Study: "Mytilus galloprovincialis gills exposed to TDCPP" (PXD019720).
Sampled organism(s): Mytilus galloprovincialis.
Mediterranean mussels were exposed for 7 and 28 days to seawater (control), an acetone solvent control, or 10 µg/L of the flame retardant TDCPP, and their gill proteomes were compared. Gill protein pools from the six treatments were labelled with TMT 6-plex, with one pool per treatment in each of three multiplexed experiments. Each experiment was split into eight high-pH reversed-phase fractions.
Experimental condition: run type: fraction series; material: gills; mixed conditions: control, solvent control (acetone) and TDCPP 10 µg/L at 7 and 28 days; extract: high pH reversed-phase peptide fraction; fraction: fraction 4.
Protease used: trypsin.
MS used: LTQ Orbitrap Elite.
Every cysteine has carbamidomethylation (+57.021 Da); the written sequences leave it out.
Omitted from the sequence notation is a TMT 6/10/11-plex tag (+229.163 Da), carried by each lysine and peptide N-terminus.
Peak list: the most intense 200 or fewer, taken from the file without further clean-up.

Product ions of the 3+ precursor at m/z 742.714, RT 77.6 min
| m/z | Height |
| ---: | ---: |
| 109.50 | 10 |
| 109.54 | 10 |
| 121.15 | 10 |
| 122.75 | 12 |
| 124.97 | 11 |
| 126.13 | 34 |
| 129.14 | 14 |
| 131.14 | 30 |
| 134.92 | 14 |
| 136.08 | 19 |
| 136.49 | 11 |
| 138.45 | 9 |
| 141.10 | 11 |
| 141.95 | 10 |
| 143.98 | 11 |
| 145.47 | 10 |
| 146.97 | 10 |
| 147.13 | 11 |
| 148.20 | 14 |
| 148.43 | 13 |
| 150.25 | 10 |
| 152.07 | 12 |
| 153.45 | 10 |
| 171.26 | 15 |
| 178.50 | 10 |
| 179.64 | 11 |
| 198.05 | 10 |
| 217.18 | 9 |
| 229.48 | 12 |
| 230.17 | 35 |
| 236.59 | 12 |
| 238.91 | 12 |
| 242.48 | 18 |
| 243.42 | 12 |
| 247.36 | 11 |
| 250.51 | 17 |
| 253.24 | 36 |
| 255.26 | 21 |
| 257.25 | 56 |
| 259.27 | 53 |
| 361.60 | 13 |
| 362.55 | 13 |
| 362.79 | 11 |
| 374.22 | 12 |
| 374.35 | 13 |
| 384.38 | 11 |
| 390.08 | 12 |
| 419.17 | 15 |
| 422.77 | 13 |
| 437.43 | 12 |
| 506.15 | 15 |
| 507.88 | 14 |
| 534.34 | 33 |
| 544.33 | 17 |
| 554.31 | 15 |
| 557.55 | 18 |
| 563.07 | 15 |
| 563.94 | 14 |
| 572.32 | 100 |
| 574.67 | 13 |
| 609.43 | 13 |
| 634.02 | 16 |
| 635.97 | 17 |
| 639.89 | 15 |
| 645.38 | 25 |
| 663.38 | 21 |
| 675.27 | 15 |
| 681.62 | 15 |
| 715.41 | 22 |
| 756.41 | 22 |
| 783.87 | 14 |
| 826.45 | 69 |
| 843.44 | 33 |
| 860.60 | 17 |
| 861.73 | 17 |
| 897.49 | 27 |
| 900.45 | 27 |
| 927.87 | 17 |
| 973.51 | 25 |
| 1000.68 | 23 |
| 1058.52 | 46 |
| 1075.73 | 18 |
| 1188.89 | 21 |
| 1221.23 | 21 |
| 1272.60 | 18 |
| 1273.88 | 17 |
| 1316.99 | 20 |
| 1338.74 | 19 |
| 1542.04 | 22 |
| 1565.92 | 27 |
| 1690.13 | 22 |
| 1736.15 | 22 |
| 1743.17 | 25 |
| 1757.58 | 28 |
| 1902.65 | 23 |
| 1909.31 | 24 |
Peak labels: 126.13 = reporter; 129.14 = reporter; 131.14 = reporter; 136.08 = imm Y; 230.17 = cleaved tag; 374.22 = b2; 534.34 = y3; 544.33 = a4; 554.31 = b4-H2O; 572.32 = b4; 645.38 = y4-H2O; 663.38 = y4; 756.41 = b6; 826.45 = y5; 843.44 = b7; 897.49 = y6; 900.45 = b8; 1058.52 = b10
Candidates, best first:
#1 SGPTPSSGTGPSSAYEGTK (prob. 99%)
PTMs: only the fixed ones | Molecular formula: C89[13C]8H154N22[15N]2O35 | Monoisotopic mass: 2225.1218 Da | Intensity explained: 31% | Bonds covered: 10 of 18 | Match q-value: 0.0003 | Protein match: Uncharacterized protein (MGAL_10B055870, A0A8B6DHB0) | Protein's organism: Mytilus galloprovincialis | Neutral mass: 2225.120 Da | Residues whose order the peaks leave open: S1-G2, P3-T4, P5-S6, T9-G10, P11-S13, G17-K19